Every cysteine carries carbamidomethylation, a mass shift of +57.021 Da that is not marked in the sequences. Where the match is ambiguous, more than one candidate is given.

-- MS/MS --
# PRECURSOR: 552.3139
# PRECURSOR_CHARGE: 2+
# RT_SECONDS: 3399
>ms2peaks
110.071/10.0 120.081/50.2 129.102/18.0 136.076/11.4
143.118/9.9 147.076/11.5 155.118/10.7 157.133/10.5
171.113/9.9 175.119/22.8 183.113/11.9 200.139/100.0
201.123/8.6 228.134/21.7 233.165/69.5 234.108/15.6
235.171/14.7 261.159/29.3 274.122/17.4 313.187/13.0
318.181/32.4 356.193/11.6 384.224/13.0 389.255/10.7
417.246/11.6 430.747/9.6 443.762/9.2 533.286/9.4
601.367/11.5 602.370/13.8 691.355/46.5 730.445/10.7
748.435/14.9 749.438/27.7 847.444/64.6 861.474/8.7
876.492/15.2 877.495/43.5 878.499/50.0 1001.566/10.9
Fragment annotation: F immonium (120.08), y1 (175.12), a2 (200.14), b2 (228.13), b3 (356.19), y3 (417.25), y5 (601.37), y6 (748.44), y7 (876.49)
Suggested sequence: NIQFAILER - high, 99%
Mods: none; Chemical formula: C50H82N14O14; Calculated monoisotopic mass: 1102.6135 Da; Mass error: -0.2 ppm; Matched intensity: 29%; Bonds covered: 5 of 8; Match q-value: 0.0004; From protein: Lysine-sensitive aspartokinase 3 (lysC, P08660); Residues: 69-77; Taxon: Escherichia coli; Neutral mass: 1102.613 Da; Stretches of unproven order: N1-I2, A5-I6, L7-E8

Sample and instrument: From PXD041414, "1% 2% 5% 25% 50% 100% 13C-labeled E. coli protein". Taxon: Escherichia coli. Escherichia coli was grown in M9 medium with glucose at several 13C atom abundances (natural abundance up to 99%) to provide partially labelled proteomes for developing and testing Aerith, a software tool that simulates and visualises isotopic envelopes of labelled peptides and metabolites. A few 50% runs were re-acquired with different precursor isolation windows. Sample details: material: cells; medium: M9 minimal medium with glucose; extract: TCA-acetone protein extract, FASP tryptic digest; treatment: 13C-glucose labelling; dose: 5% 13C atom abundance. Proteins were digested with trypsin. Data were collected with HCD fragmentation on Orbitrap Fusion.